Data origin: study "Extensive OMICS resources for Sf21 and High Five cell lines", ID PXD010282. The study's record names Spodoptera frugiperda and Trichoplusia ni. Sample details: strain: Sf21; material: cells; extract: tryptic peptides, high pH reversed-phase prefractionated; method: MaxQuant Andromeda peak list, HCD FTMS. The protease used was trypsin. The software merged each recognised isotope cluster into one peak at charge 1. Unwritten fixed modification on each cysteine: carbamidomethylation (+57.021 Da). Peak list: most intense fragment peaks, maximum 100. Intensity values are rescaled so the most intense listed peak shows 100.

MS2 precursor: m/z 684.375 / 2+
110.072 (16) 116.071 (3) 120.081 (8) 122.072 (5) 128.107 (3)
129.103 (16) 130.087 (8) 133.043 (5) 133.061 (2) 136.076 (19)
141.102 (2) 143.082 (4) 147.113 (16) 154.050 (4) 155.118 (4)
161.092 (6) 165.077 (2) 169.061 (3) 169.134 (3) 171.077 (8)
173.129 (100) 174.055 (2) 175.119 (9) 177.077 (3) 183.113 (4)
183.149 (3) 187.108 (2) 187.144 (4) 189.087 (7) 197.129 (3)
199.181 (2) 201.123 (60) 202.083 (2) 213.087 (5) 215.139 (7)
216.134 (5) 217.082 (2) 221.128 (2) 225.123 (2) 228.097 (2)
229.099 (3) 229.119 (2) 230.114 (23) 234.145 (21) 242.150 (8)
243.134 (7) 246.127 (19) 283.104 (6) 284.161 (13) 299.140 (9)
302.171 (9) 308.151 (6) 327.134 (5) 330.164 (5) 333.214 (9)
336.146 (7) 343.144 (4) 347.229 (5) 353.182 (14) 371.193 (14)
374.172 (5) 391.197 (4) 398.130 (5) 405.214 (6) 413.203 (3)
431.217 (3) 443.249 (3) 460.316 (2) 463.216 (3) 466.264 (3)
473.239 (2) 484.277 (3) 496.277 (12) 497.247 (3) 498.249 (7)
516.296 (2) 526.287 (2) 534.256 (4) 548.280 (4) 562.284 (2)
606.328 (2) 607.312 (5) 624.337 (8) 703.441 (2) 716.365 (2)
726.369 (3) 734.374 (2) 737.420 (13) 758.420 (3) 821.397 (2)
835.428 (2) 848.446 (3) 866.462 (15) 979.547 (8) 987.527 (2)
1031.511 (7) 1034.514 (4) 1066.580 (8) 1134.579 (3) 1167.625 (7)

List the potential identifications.
#1 SLTSLELQYVSK | very high, 99%

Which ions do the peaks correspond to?
173.13 a2
201.12 b2
234.15 y2
136.08 imm Y
147.11 y1
129.10 y1-H2O
866.46 y7
371.19 b4-H2O
737.42 y6
284.16 b3-H2O
496.28 y4
333.21 y3
302.17 b3
171.08 TS-H2O internal
1066.58 y9
130.09 y1-NH3
624.34 y5
979.55 y8
242.15 LQ internal
215.14 LT internal
243.13 LE internal
1167.63 y10
189.09 TS internal
161.09 TS-CO internal
405.21 LQY internal
607.31 y5-NH3
330.16 SLE internal
216.13 y2-H2O
183.11 b2-H2O
187.14 LT-CO internal
534.26 ELQY internal
391.20 QYV internal
484.28 b5-H2O
431.22 TSLE internal
848.45 y7-H2O
443.25 SLEL internal
197.13 LT-H2O internal
225.12 LE-H2O internal
187.11 VS internal
606.33 y5-H2O

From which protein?
Serine/threonine-protein kinase TOR (LOC118271657, A0A2H1WT43, Spodoptera frugiperda), residues 2003 to 2014; it is shared, with other genes numbering 1.

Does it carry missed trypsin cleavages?
No missed cleavages.

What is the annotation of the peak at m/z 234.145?
m/z 234.145 is labelled y2, which refers to the last 2 residues (SK), charge 1+.

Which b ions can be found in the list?
b2 and b3.